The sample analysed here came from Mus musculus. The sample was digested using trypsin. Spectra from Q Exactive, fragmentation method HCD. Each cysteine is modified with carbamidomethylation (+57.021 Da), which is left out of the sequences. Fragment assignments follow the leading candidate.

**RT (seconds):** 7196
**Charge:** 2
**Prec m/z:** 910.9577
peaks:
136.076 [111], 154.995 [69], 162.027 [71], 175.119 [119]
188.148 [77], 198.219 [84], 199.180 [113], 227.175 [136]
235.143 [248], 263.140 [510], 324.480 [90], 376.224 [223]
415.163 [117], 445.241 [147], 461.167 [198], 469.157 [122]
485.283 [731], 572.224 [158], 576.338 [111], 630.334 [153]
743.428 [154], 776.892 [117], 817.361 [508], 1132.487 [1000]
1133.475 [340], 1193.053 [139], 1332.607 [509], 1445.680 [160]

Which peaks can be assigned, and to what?
175.119 is y1; 485.283 is y4; 817.361 is y7; 1132.487 is y9; 1332.607 is y11; 1445.680 is y12; 263.140 is b2; 376.224 is b3; 576.338 is b5; 235.143 is a2; 199.180 is LL-CO internal; 227.175 is LL internal; 136.076 is immonium Y

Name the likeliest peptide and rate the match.
YVLLSIWEGCDPVNR - firm

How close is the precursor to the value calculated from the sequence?
m/z (calc) = 910.9536; error = +4.5 ppm.

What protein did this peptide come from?
Prolyl endopeptidase (Prep, Q9QUR6), residues 246 to 260.

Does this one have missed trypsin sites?
None.